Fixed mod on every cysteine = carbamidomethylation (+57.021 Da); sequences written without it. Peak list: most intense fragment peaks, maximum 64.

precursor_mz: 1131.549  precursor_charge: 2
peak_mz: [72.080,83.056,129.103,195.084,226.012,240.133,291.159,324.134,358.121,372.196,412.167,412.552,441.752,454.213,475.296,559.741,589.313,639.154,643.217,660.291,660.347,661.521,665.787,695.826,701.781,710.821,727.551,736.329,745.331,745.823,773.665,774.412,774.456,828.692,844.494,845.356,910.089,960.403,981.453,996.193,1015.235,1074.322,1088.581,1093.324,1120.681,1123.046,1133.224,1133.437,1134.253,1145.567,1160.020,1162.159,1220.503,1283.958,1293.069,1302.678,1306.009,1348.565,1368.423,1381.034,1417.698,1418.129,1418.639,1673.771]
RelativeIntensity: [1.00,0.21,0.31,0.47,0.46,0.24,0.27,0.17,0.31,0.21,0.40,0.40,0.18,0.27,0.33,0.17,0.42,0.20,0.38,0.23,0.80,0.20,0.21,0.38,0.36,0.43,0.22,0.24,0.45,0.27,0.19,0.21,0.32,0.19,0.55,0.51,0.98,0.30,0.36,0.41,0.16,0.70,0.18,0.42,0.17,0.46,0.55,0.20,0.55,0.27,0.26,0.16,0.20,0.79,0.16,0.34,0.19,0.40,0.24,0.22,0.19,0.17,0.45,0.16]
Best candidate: HGESYSALDSATQAAIADVVEK - 0.90
Modified residues: none
Elemental formula: C96H152N26O37
Explained intensity: 29%
Bond coverage: 8 of 21
Measured neutral mass: 2261.083 Da
Stretches of unproven order: H1-E3, S4-L8, S10-A11, T12-A14, D18-K22
Ion assignments: 72.080: Imm-V; 660.347: y6; 844.494: y8; 1123.046: precursor-NH3++; 745.331: b15++; 1418.639: b14; 589.313: y5; 1302.678: y13; 129.103: y1-H2O; 960.403: b9; 736.329: b15-H2O++; 665.787: b13-NH3++; 1417.698: y14; 324.134: b3; 559.741: b11++; 1673.771: b17

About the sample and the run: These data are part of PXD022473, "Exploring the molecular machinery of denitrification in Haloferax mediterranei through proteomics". Biological source: Haloferax mediterranei ATCC 33500. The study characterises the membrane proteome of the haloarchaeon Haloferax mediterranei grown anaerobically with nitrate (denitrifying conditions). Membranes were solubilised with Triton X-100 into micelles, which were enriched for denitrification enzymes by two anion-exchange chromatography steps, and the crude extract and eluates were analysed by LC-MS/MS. Recorded for this sample: strain: R-4 (ATCC 33500); material: membrane fraction (detergent micelles); genotype: wild type; treatment: anaerobic with 50 mM nitrate (denitrifying); time: 6 days anaerobic incubation; medium: 20% salt water with 0.5% yeast extract; extract: Triton X-100 solubilised membrane proteins; method: reversed-phase peptide LC, positive ESI QTOF, Auto MS/MS. For digestion, trypsin was used. MS/MS fragmentation: CID.